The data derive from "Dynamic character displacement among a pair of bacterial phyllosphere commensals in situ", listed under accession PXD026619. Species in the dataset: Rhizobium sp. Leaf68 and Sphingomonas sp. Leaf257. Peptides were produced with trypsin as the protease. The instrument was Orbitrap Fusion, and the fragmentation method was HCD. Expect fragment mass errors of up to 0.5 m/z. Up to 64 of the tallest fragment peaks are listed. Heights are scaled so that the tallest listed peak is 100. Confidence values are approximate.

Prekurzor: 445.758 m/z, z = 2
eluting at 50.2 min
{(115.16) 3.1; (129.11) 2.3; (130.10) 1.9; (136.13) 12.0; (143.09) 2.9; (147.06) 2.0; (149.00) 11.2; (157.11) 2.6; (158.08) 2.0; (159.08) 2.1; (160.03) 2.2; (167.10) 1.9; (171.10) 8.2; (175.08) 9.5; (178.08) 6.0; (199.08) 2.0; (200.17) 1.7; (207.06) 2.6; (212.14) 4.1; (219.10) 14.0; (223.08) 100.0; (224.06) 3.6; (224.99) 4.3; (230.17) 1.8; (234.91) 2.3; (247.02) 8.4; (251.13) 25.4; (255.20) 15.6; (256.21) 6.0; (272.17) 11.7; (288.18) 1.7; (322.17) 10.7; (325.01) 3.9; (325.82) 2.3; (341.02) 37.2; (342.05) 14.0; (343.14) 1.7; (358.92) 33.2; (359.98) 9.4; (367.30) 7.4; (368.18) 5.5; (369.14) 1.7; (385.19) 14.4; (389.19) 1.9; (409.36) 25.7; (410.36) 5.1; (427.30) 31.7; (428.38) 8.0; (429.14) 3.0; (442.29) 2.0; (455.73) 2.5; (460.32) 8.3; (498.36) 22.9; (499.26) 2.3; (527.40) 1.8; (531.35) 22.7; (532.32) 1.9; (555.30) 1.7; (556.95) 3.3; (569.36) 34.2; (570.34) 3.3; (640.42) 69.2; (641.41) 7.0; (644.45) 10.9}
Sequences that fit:
  SYAAILPR (0.99)
Elemental formula: C41H67N11O11; Theoretical neutral mass: 889.5022 Da; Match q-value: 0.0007; Measured neutral mass: 889.501 Da; Order taken from the database: S1-Y2
What each peak is:
{(115.16) 3.1 = none; (129.11) 2.3 = none; (130.10) 1.9 = none; (136.13) 12.0 = Y immonium; (143.09) 2.9 = none; (147.06) 2.0 = none; (149.00) 11.2 = none; (157.11) 2.6 = y1-H2O; (158.08) 2.0 = none; (159.08) 2.1 = none; (160.03) 2.2 = none; (167.10) 1.9 = none; (171.10) 8.2 = none; (175.08) 9.5 = y1; (178.08) 6.0 = none; (199.08) 2.0 = none; (200.17) 1.7 = none; (207.06) 2.6 = none; (212.14) 4.1 = none; (219.10) 14.0 = none; (223.08) 100.0 = a2; (224.06) 3.6 = none; (224.99) 4.3 = none; (230.17) 1.8 = none; (234.91) 2.3 = none; (247.02) 8.4 = none; (251.13) 25.4 = b2; (255.20) 15.6 = y2-NH3; (256.21) 6.0 = none; (272.17) 11.7 = y2; (288.18) 1.7 = none; (322.17) 10.7 = b3; (325.01) 3.9 = none; (325.82) 2.3 = none; (341.02) 37.2 = none; (342.05) 14.0 = none; (343.14) 1.7 = none; (358.92) 33.2 = none; (359.98) 9.4 = none; (367.30) 7.4 = y3-H2O; (368.18) 5.5 = none; (369.14) 1.7 = none; (385.19) 14.4 = y3; (389.19) 1.9 = none; (409.36) 25.7 = none; (410.36) 5.1 = none; (427.30) 31.7 = none; (428.38) 8.0 = none; (429.14) 3.0 = none; (442.29) 2.0 = none; (455.73) 2.5 = none; (460.32) 8.3 = none; (498.36) 22.9 = y4; (499.26) 2.3 = y4 M+1; (527.40) 1.8 = none; (531.35) 22.7 = none; (532.32) 1.9 = none; (555.30) 1.7 = none; (556.95) 3.3 = none; (569.36) 34.2 = y5; (570.34) 3.3 = y5 M+1; (640.42) 69.2 = y6; (641.41) 7.0 = y6 M+1; (644.45) 10.9 = none}